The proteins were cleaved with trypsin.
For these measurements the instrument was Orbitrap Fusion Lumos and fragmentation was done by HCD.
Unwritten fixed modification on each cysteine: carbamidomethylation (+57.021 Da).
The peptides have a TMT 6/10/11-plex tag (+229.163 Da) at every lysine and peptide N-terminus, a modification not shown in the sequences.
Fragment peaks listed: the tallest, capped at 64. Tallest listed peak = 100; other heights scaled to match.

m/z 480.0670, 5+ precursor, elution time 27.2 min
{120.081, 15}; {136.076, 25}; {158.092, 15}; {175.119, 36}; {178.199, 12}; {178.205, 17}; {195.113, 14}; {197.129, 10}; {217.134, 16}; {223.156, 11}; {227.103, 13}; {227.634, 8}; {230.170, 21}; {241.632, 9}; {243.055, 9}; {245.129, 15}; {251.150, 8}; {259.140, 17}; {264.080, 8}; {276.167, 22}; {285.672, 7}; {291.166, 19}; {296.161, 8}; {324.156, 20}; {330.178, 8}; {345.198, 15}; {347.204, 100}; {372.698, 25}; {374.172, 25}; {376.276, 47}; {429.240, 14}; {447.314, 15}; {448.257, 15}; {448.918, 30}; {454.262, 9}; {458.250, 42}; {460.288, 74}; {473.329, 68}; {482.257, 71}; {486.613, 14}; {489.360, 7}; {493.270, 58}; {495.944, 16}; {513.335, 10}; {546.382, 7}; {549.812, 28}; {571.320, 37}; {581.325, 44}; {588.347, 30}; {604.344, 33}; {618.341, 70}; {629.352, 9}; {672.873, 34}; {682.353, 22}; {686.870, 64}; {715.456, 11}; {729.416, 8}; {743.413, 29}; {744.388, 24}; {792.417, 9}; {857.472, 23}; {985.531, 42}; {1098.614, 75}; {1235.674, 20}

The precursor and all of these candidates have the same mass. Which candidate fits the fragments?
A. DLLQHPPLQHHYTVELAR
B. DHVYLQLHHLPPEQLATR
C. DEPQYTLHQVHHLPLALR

Result: B, DHVYLQLHHLPPEQLATR. Ion matches (b and y): 3 for A, 24 for B and 2 for C.

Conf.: 0.99
Fragment ions:
Imm-Y 136.076
y1-NH3 158.092
y1 175.119
int PP 195.113
int LH-CO 223.156
int PE 227.103
cleaved tag 230.170
b2++ 241.632
int LH 251.150
y2-NH3 259.140
y2 276.167
y5-H2O++ 285.672
b3++ 291.166
int PPE 324.156
y3-NH3 330.178
b1 345.198
y3 347.204
b4++ 372.698
b5++ 429.240
a2 454.262
b9+++ 458.250
y4 460.288
b2 482.257
b6++ 493.270
b10+++ 495.944
b7++ 549.812
y5-NH3 571.320
b3 581.325
y5 588.347
b8++ 618.341
b9++ 686.870
b10++ 743.413
b4 744.388
b5 857.472
b6 985.531
b7 1098.614
b8 1235.674